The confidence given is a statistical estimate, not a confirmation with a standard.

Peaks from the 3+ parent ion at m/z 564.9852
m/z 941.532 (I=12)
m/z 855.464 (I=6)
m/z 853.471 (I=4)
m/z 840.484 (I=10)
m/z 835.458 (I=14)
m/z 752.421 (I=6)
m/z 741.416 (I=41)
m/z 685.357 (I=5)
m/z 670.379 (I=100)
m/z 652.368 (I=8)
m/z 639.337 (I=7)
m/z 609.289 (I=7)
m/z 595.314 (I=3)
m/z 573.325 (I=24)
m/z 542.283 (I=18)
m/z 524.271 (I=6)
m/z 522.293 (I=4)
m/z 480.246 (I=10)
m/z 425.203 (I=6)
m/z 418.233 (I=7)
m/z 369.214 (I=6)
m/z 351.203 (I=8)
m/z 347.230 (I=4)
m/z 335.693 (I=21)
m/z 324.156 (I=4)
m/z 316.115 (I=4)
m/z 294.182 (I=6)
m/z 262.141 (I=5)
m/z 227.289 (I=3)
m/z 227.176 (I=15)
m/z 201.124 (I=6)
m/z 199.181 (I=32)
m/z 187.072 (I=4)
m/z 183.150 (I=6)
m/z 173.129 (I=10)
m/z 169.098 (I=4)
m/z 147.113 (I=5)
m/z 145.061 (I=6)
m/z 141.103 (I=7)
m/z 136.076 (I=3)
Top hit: IIEEGPITVAPPETVK
Confidence: 0.99
Formula: C77H129N17O25 | Explained intensity: 83% | Backbone bonds with an ion: 10 of 15 | Residues the ladder does not order: E3-G5, P12-E13, T14-V15
Annotation: 141.103 is internal-AP-CO; 147.113 is y1; 169.098 is internal-AP; 173.129 is internal-TV-CO; 187.072 is internal-EG; 199.181 is a2; 201.124 is internal-TV; 227.176 is b2; 316.115 is internal-EEG; 324.156 is internal-PPE; 335.693 is y6 2+; 347.230 is y3; 369.214 is internal-GPIT; 425.203 is internal-PPET; 524.271 is b5-H2O; 542.283 is b5; 573.325 is y5; 639.337 is b6; 652.368 is y6-H2O; 670.379 is y6; 741.416 is y7; 752.421 is b7; 835.458 is b8-H2O; 840.484 is y8; 853.471 is b8; 941.532 is y9

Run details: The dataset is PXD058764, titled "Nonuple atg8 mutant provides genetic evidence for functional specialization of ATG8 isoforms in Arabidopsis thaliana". The biological source of the sample is Arabidopsis thaliana. Experimental condition: strain: Col-0; material: seedlings, 7-day-old; extract: streptavidin pull-down of biotinylated proteins, on-bead trypsin digest. The protein sample was treated with trypsin for digestion. How were the spectra acquired? On Orbitrap Exploris 480, using HCD.